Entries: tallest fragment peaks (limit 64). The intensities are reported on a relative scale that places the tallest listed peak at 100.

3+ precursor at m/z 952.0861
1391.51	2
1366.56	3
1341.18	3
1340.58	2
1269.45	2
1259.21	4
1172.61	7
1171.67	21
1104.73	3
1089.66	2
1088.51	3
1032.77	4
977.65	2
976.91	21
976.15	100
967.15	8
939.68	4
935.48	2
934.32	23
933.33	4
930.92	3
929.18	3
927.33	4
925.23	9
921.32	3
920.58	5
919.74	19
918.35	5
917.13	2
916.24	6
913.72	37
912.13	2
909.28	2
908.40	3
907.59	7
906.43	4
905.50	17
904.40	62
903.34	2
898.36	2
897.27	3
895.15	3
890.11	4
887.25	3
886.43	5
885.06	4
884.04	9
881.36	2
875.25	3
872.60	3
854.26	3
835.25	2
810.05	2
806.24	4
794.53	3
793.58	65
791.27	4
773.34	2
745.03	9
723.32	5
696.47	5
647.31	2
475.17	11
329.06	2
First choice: (tmt)-SSGADGSLPST(ph)PPPPEEEDDELYR
Chance of being right: 0.80
Not ruled out: (tmt)-SSGADGSLPS(ph)TPPPPEEEDDELYR [0.10]
The doubt is over which residue is modified.
From protein: Induced myeloid leukemia cell differentiation protein Mcl-1 homolog (Mcl1, Q9Z1P3) | Protein positions: 133-156 | Species: Rattus norvegicus
Marked peaks (top candidate):
1391.51	2 <y11>
1366.56	3 <b12>
1341.18	3 <?>
1340.58	2 <b23++>
1269.45	2 <?>
1259.21	4 <b22++>
1172.61	7 <b11-H3PO4 13C>
1171.67	21 <b11-H3PO4>
1104.73	3 <y19++>
1089.66	2 <b10 13C>
1088.51	3 <b10>
1032.77	4 <?>
977.65	2 <?>
976.91	21 <?>
976.15	100 <y16++>
967.15	8 <?>
939.68	4 <?>
935.48	2 <?>
934.32	23 <?>
933.33	4 <?>
930.92	3 <?>
929.18	3 <?>
927.33	4 <?>
925.23	9 <?>
921.32	3 <y7-H2O>
920.58	5 <?>
919.74	19 <p-H3PO4+++>
918.35	5 <?>
917.13	2 <?>
916.24	6 <?>
913.72	37 <?>
912.13	2 <?>
909.28	2 <?>
908.40	3 <?>
907.59	7 <?>
906.43	4 <?>
905.50	17 <b8 13C>
904.40	62 <b8>
903.34	2 <?>
898.36	2 <?>
897.27	3 <?>
895.15	3 <?>
890.11	4 <?>
887.25	3 <?>
886.43	5 <b8-H2O>
885.06	4 <?>
884.04	9 <y14++>
881.36	2 <?>
875.25	3 <?>
872.60	3 <?>
854.26	3 <?>
835.25	2 <?>
810.05	2 <?>
806.24	4 <?>
794.53	3 <?>
793.58	65 <y13++>
791.27	4 <b7>
773.34	2 <b7-H2O>
745.03	9 <y12++>
723.32	5 <?>
696.47	5 <?>
647.31	2 <b5>
475.17	11 <?>
329.06	2 <?>

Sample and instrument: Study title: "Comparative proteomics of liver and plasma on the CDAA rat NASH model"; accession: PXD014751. Sample organism: Rattus norvegicus. Experimental condition: strain: Han Wistar (RjHan:WI); time: 12 weeks on diet; diet: CDAA and CSAA animals mixed in one TMT plex. The peptides result from digestion with trypsin. These are CID spectra acquired on Orbitrap Fusion Lumos. Expect fragment mass errors of up to 0.5 m/z.